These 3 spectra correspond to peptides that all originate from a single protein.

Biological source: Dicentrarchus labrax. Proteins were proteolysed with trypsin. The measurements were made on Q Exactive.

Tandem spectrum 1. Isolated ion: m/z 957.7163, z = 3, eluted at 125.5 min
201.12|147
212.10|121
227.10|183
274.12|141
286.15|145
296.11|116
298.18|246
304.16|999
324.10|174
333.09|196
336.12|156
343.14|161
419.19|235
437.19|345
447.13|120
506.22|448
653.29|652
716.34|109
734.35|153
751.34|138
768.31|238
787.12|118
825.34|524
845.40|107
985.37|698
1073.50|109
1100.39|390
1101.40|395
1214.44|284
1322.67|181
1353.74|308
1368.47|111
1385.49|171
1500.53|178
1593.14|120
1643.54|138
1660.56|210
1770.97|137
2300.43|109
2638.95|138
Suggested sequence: TTLC[Carbamidomethyl]YLSSWVC[Carbamidomethyl]DGNNDC[Carbamidomethyl]GDFSDER
Reliability: 0.99
Peak identities:
ion	m/z
LS internal	201.12
SW internal	274.12
y2-H2O	286.15
C[Carbamidomethyl]Y-CO internal	296.11
b3-H2O	298.18
y2	304.16
C[Carbamidomethyl]Y internal	324.10
C[Carbamidomethyl]DG internal	333.09
y3	419.19
LC[Carbamidomethyl]Y internal	437.19
C[Carbamidomethyl]DGN internal	447.13
y4	506.22
y5	653.29
b6-H2O	734.35
y6	768.31
y7	825.34
y8	985.37
y9	1100.39
y9 iso1	1101.40
y10	1214.44
y12-NH3	1368.47
y12	1385.49
y13	1500.53
y14-NH3	1643.54
y14	1660.56

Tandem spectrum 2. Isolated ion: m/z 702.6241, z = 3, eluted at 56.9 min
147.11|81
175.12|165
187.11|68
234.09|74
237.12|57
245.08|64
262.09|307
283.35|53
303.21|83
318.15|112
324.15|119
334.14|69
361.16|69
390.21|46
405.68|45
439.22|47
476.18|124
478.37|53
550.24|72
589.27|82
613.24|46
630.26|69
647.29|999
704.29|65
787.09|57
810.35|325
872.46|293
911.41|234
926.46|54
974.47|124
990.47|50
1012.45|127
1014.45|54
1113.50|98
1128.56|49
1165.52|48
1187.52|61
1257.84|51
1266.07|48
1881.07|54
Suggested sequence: TC[Carbamidomethyl]VDIDEC[Carbamidomethyl]TTTYPC[Carbamidomethyl]SQR
Reliability: 0.99
Peak identities:
ion	m/z
y1	175.12
a2	234.09
DE internal	245.08
b2	262.09
y5++	324.15
b3	361.16
y3	390.21
y6++	405.68
b4	476.18
y4	550.24
b5	589.27
y5-NH3	630.26
y5	647.29
b6	704.29
y6	810.35
y7	911.41
y8	1012.45
y9	1113.50

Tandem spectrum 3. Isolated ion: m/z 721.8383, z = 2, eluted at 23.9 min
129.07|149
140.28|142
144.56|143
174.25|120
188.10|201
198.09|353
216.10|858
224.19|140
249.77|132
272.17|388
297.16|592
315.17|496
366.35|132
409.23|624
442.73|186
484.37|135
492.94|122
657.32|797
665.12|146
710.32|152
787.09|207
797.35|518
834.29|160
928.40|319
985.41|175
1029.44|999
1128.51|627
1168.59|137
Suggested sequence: NTVVTMSGEDHPR
Reliability: 0.99
Peak identities:
ion	m/z
a2	188.10
b2-H2O	198.09
b2	216.10
y2	272.17
b3-H2O	297.16
b3	315.17
y3	409.23
y6	710.32
y7	797.35
y8	928.40
y9	1029.44
y10	1128.51

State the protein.
Low density lipoprotein receptor-related protein 1Ab (LOC127376798, A0A8C4EJQ8).